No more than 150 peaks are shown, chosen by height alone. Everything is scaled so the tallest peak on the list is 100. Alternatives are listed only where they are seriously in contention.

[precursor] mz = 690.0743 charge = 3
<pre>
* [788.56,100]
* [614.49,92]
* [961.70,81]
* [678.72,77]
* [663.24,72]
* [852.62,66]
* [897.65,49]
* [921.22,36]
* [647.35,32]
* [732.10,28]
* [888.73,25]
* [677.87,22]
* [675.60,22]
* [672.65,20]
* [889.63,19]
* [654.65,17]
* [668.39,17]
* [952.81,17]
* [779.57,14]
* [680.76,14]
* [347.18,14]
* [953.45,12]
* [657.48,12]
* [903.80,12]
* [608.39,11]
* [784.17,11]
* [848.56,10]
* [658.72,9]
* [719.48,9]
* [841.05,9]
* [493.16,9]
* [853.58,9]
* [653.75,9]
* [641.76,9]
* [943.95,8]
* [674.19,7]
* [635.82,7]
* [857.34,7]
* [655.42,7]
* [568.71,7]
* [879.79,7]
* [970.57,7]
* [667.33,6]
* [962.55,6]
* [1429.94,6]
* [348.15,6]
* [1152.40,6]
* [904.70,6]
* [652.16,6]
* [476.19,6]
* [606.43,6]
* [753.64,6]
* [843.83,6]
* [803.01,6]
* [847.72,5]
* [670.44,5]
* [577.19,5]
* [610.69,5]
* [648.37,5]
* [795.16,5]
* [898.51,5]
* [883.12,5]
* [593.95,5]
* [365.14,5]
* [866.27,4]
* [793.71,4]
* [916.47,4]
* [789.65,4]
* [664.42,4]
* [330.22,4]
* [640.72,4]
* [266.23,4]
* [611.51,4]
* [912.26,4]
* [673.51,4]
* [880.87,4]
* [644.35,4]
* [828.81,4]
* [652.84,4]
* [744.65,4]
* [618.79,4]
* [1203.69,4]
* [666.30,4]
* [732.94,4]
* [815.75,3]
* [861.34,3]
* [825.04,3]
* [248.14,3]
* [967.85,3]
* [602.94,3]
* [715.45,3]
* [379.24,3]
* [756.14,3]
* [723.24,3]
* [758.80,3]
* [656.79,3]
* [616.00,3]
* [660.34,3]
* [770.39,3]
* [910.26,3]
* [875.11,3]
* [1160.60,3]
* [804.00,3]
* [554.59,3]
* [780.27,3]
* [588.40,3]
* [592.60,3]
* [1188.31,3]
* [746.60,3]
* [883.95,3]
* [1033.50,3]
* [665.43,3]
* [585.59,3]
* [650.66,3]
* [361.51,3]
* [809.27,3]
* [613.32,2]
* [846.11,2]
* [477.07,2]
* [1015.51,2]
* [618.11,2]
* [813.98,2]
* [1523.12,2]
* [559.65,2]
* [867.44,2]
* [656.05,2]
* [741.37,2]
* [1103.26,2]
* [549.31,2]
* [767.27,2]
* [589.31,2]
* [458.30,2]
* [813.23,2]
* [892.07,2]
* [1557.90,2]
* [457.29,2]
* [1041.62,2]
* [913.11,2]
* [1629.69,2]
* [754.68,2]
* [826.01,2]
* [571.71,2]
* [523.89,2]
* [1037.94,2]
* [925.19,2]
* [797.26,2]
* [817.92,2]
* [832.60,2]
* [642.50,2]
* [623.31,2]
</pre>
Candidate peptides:
1. NLHKLLYNRPGTVSSLKK (confidence 0.99)
Modified residues: none
Error: +2.8 ppm
Matched intensity: 44%
Cleavages seen: 11 of 17
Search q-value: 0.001
Protein match: Protein DEK (DEK, P35659)
Location: 108-125
Residues the ladder does not order: N1-L2, N8-R9, P10-G11, T12-S15
Assignments: 347.18 is b3-H2O; 365.14 is b3; 493.16 is b4; 588.40 is b5-H2O; 593.95 is y11²⁺; 606.43 is b5; 614.49 is y16³⁺; 641.76 is b17³⁺; 653.75 is b11²⁺; 675.60 is y12²⁺; 719.48 is b6; 732.10 is y13²⁺; 779.57 is y14-H2O²⁺; 788.56 is y14²⁺; 841.05 is b15²⁺; 852.62 is y15²⁺; 888.73 is b16-H2O²⁺; 897.65 is b16²⁺; 916.47 is y9; 921.22 is y16²⁺; 952.81 is b17-H2O²⁺; 961.70 is b17²⁺

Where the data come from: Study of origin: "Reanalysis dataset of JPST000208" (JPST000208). The sample derives from Homo sapiens. Sample conditions: material: cultured cells; health: colorectal cancer; mixed cell lines: SW480 (non-metastatic) and SW620 (metastatic). Cleaved with trypsin. The instrument was LTQ Orbitrap Velos. The fragment scans are low resolution (about ±0.5 m/z).